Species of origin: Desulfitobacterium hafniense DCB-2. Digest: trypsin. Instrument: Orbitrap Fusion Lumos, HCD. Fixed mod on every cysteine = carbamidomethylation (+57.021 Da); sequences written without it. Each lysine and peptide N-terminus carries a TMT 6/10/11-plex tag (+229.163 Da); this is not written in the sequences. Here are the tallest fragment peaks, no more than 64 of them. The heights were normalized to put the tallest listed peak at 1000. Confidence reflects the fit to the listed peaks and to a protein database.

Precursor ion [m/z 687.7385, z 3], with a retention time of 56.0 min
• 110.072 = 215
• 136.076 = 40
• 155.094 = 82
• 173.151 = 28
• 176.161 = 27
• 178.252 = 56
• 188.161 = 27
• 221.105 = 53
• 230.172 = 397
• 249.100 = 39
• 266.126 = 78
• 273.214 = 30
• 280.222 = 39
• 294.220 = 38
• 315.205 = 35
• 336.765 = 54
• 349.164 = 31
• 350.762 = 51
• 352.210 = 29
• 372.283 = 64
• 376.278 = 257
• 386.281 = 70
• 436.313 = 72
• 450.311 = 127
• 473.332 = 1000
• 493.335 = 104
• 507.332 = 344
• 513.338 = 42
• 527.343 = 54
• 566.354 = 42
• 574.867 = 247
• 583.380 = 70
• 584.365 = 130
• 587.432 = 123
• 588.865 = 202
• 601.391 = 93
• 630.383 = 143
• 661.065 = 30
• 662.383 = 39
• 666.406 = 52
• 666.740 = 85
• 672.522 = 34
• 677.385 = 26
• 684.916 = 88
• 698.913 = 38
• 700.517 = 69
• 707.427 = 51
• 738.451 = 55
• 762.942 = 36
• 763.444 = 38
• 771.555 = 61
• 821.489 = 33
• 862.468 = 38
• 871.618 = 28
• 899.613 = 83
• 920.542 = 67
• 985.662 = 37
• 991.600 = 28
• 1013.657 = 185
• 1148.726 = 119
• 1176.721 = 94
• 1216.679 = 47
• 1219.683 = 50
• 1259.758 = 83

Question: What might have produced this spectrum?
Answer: KLAQNYM(ox)HQPK [99%]

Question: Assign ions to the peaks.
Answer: 376.278 = y1, 473.332 = y2, 601.391 = y3, 738.451 = y4, 587.432 = b1, 294.220 = b1++, 700.517 = b2, 350.762 = b2++, 771.555 = b3, 386.281 = b3++, 899.613 = b4, 450.311 = b4++, 1013.657 = b5, 507.332 = b5++, 1176.721 = b6, 588.865 = b6++, 662.383 = b7++, 583.380 = y3-H2O, 584.365 = y3-NH3, 821.489 = y5-CH4SO, 1259.758 = b7-CH4SO, 672.522 = a2, 871.618 = a4, 985.662 = a5, 1148.726 = a6, 666.406 = parent-CH4SO+++, 266.126 = internal HQ, 110.072 = imm. H, 136.076 = imm. Y, 230.172 = intact tag, 666.740 = parent-CH4SO+++ 13C

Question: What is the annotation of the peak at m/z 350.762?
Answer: The peak at m/z 350.762 is the ion b2++, which here means the first 2 residues (KL), charge 2+.

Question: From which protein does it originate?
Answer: ATP-dependent RNA helicase CshA (Dhaf_3118, B8G080), residues 197 to 207.

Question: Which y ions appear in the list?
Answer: y1, y2, y3 and y4.